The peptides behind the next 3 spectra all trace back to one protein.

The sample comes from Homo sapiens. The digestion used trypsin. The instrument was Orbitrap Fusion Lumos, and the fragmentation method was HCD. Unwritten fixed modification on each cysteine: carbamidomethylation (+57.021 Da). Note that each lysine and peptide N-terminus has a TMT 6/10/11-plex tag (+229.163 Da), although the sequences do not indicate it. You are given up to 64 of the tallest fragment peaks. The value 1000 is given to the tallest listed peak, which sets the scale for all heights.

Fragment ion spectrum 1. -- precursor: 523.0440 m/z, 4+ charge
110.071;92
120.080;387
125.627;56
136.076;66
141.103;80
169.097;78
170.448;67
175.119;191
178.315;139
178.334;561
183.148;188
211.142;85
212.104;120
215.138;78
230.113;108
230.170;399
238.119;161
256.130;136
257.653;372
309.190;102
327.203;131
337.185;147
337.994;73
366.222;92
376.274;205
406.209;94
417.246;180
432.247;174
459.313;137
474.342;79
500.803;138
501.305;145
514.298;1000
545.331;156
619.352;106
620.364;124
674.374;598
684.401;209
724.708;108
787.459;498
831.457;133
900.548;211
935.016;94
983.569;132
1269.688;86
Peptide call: MALELLTQEFGIPIER
Reliability: 0.99
Close rivals: n/a
Fragment annotation:
175.119 y1 +R
417.246 y3 +IE
514.298 y4 +P
257.653 y4 2+
684.401 y6 +GI
432.247 b2 +MA
545.331 b3 +L
674.374 b4 +E
787.459 b5 +L
900.548 b6 +L
183.148 internal IP-CO
211.142 internal IP
212.104 internal TQ-H2O
215.138 internal LT
230.113 internal TQ
120.080 Imm-F
230.170 intact tag

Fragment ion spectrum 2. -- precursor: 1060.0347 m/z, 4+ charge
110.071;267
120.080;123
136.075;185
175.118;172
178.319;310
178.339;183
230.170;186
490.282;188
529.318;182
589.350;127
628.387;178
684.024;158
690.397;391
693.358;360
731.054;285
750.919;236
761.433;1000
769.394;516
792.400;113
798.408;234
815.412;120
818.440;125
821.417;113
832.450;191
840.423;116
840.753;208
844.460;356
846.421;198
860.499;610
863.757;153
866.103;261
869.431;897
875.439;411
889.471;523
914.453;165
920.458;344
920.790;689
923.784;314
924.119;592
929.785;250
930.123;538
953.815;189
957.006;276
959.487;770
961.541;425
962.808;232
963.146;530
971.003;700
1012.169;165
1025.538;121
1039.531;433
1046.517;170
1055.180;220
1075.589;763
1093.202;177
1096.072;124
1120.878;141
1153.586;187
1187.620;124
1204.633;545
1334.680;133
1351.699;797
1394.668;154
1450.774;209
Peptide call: GLEVTDDSPKYNYHLDSSGSYVFENTVATVMALR
Reliability: 0.99
Close rivals: n/a
Fragment annotation:
175.118 y1 +R
490.282 y4 +MAL
589.350 y5 +V
690.397 y6 +T
761.433 y7 +A
860.499 y8 +V
961.541 y9 +T
1075.589 y10 +N
1204.633 y11 +E
1351.699 y12 +F
1450.774 y13 +V
529.318 b3 +GLE
628.387 b4 +V
844.460 b6 +TD
959.487 b7 +D
1046.517 b8 +S
750.919 b10 2+ +PK
832.450 b11 2+ +Y
889.471 b12 2+ +N
971.003 b13 2+ +Y
1039.531 b14 2+ +H
693.358 b14 3+
1096.072 b15 2+ +L
731.054 b15 3+
1153.586 b16 2+ +D
769.394 b16 3+
798.408 b17 3+ +S
846.421 b19 3+ +SG
875.439 b20 3+ +S
929.785 b21 3+ +Y
962.808 b22 3+ +V
1187.620 y11-NH3
1334.680 y12-NH3
914.453 y17-NH3 2+
110.071 Imm-H
120.080 Imm-F
136.075 Imm-Y
230.170 intact tag
930.123 b21 3+ iso1
963.146 b22 3+ iso1

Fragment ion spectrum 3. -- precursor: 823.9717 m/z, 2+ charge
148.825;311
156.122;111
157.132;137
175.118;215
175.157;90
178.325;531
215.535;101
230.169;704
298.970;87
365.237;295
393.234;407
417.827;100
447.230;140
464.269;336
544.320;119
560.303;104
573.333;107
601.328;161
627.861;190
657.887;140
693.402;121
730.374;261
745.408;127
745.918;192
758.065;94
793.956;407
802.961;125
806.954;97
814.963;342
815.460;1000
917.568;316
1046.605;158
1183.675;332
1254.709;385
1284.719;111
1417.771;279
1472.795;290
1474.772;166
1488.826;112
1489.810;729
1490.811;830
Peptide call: YAHEKLNASR
Reliability: 0.99
Close rivals: n/a
Fragment annotation:
175.118 y1 +R
447.230 y4 +NAS
917.568 y6 +KL
1046.605 y7 +E
1183.675 y8 +H
1254.709 y9 +A
627.861 y9 2+
393.234 b1 +Y
464.269 b2 +A
601.328 b3 +H
730.374 b4 +E
544.320 b5 2+ +K
657.887 b7 2+ +LN
693.402 b8 2+ +A
365.237 a1
573.333 a3
814.963 prec-H2O 2+
815.460 prec-NH3 2+
230.169 intact tag

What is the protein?
Alanine--tRNA ligase, cytoplasmic (AARS1, P49588).

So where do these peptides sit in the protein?
MALELLTQEFGIPIER (117-132), YAHEKLNASR (334-343), GLEVTDDSPKYNYHLDSSGSYVFENTVATVMALR (477-510).

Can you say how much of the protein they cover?
60 of 968 residues, which is 6%.